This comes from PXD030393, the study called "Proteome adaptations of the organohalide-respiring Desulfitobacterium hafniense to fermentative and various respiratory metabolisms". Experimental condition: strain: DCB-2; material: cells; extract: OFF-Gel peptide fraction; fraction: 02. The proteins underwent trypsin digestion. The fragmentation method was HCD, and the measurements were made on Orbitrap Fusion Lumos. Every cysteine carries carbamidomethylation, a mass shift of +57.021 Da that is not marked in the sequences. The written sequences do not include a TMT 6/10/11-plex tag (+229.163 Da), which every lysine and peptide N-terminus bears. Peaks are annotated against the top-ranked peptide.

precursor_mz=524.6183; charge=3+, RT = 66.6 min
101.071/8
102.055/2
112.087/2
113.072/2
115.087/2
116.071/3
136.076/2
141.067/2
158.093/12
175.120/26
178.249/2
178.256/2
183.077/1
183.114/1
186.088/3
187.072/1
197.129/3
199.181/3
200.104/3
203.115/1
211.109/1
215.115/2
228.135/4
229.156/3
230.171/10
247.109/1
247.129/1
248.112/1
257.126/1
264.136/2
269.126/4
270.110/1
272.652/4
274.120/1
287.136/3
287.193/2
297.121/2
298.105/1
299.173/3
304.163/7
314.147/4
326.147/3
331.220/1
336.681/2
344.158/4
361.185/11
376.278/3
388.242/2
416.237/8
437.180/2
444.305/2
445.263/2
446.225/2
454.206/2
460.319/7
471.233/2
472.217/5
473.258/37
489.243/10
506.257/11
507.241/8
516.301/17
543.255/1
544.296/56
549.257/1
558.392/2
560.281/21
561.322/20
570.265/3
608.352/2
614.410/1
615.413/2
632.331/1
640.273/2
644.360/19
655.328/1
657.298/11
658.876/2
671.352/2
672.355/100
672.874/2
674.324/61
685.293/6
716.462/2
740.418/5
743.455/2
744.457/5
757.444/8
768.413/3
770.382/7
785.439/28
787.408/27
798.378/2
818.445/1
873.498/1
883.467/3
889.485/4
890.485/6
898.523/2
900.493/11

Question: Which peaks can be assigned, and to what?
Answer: y1 = 175.120 | y2 = 304.163 | y3 = 361.185 | y4 = 489.243 | y5 = 560.281 | y6 = 674.324 | y7 = 787.408 | y8 = 900.493 | b1 = 287.193 | b2 = 416.237 | b3 = 473.258 | b4 = 544.296 | b5 = 672.355 | b6 = 785.439 | b7 = 898.523 | y1-NH3 = 158.093 | y2-NH3 = 287.136 | y3-NH3 = 344.158 | y4-H2O = 471.233 | y4-NH3 = 472.217 | y5-NH3 = 543.255 | y6-NH3 = 657.298 | y7-NH3 = 770.382 | y8-NH3 = 883.467 | b5-NH3 = 655.328 | b6-NH3 = 768.413 | a2 = 388.242 | a3 = 445.263 | a4 = 516.301 | a5 = 644.360 | a6 = 757.444 | internal NA = 186.088 | internal EG = 187.072 | internal AQ = 200.104 | internal LN = 228.135 | internal GAQ = 257.126 | internal LNA = 299.173 | internal NAQ = 314.147 | immonium Q = 101.071 | immonium E = 102.055 | immonium R-NH3 = 112.087 | tag ion = 230.171

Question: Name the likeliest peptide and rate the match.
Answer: GEGAQLLNAQGER
Confidence: very strong

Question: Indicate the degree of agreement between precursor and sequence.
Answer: Expected m/z 524.6162; deviation +4.1 ppm.

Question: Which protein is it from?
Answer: L-aspartate oxidase (Dhaf_0157, B8FZE2), residues 263 to 275.